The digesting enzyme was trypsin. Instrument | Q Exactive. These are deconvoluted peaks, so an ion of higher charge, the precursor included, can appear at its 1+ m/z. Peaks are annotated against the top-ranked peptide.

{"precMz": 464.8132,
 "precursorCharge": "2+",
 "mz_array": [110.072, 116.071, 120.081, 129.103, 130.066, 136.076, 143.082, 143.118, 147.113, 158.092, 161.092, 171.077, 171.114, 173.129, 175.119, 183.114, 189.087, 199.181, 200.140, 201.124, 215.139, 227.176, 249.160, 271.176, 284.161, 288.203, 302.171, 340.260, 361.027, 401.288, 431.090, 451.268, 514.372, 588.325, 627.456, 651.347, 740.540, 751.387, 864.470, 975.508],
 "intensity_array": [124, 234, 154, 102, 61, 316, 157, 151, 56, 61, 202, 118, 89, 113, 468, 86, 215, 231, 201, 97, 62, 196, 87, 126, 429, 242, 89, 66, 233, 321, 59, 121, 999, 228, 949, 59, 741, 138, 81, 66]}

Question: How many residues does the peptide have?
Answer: 8 residues.

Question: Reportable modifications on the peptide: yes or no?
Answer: No modifications to list.

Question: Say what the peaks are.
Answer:
158.092,y1-17
161.092,a2
171.077,b2-18
175.119,y1
189.087,b2
199.181,internal LL-28
215.139,internal TL
227.176,internal LL
271.176,y2-17
284.161,b3-18
288.203,y2
302.171,b3
340.260,internal LLL
401.288,y3
514.372,y4
627.456,y5
740.540,y6

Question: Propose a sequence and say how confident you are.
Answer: STLLLILR, near certain, 99%

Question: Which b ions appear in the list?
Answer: b2 and b3.

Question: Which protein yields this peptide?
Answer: Cytoplasmic dynein 2 heavy chain 1 (Tb04.5D20.720, D6XEZ2), residues 1954 to 1961; it is shared, with other genes numbering 1.

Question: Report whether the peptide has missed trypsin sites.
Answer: None were missed.

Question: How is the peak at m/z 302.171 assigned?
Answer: Peak at m/z 302.171, assigned b3: the first 3 residues (STL), charge 1+.